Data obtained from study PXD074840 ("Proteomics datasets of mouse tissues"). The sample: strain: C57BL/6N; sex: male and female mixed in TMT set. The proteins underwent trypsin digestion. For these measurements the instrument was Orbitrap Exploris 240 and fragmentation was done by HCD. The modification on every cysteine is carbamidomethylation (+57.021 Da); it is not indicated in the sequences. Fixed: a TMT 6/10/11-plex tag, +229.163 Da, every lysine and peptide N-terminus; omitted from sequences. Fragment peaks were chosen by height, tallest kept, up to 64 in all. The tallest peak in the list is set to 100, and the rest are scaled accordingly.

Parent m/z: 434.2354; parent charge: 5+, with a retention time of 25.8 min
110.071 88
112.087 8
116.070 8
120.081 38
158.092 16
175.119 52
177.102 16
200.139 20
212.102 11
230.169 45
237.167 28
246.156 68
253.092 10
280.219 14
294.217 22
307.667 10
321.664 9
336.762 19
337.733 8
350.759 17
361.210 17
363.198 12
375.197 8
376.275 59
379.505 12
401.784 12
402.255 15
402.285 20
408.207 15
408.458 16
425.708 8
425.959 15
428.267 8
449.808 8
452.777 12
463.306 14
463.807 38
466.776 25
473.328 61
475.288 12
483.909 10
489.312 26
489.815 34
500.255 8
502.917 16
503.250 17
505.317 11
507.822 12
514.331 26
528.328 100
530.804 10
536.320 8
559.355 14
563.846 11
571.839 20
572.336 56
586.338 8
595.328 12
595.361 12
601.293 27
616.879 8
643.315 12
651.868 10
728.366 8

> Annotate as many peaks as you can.
175.119 (y1 +R), 363.198 (y3 +ST), 500.255 (y4 +H), 728.366 (y6 +DI), 337.733 (b2^2+ +SK), 402.255 (b3^2+ +E), 466.776 (b4^2+ +E), 530.804 (b5^2+ +Q), 595.328 (b6^2+ +E), 651.868 (b7^2+ +L), 158.092 (y1-NH3), 110.071 (H immonium), 112.087 (R-NH3 immonium), 230.169 (intact tag)

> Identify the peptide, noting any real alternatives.
SKEEQELHDIHSTR (prob. 99%)

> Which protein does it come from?
Neuronal membrane glycoprotein M6-a (Gpm6a, P35802), residues 256 to 269.

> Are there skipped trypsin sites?
Missed sites: 1, after K2.

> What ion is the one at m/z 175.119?
m/z 175.119 is y1: the last residue (R), charge 1+.